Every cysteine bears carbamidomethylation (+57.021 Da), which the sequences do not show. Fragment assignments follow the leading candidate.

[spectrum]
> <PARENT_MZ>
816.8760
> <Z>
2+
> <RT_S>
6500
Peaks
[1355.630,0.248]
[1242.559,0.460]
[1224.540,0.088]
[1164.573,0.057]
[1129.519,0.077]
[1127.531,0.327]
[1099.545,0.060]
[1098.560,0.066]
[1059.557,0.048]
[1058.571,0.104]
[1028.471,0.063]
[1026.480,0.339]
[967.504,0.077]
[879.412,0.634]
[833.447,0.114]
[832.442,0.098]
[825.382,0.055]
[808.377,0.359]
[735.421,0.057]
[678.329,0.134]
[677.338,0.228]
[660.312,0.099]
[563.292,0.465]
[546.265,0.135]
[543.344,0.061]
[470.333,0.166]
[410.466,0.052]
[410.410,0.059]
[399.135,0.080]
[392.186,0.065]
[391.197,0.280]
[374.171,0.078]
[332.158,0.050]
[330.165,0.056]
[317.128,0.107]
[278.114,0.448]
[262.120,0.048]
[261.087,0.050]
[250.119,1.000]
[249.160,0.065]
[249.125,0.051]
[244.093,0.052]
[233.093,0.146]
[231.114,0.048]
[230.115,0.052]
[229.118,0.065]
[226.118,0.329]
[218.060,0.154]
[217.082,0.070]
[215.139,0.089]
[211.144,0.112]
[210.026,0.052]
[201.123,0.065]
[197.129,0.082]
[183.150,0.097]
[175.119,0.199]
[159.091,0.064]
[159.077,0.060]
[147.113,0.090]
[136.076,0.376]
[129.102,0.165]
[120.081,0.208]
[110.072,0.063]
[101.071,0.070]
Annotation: {"175.119": "y1", "563.292": "y4", "677.338": "y5", "808.377": "y6", "879.412": "y7", "1026.480": "y8", "1127.531": "y9", "1242.559": "y10", "1355.630": "y11", "678.329": "y11^2", "278.114": "b2", "391.197": "b3", "825.382": "b7", "546.265": "y4-NH3", "660.312": "y5-NH3", "1224.540": "y10-H2O", "261.087": "b2-NH3", "374.171": "b3-NH3", "250.119": "a2", "201.123": "int LD-CO", "217.082": "int DT", "226.118": "int PQ", "229.118": "int LD", "231.114": "int TF-H2O", "249.125": "int TF", "317.128": "int AMN", "330.165": "int LDT", "101.071": "imm(Q)", "120.081": "imm(F)", "136.076": "imm(Y)"}
Call: NYLDTFAMNPQYR 0.99
Mods: none; Calculated monoisotopic mass: 1631.7402 Da; Share of listed intensity explained: 72%; Backbone bonds with an ion: 9 of 12; Neutral mass: 1631.737 Da; Order not shown by the fragments: N1-Y2, P10-Y12

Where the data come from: Species: Dreissena rostriformis bugensis. Sample details: material: digestive gland. For digestion, trypsin was used. Instrument for these spectra: Q Exactive HF-X.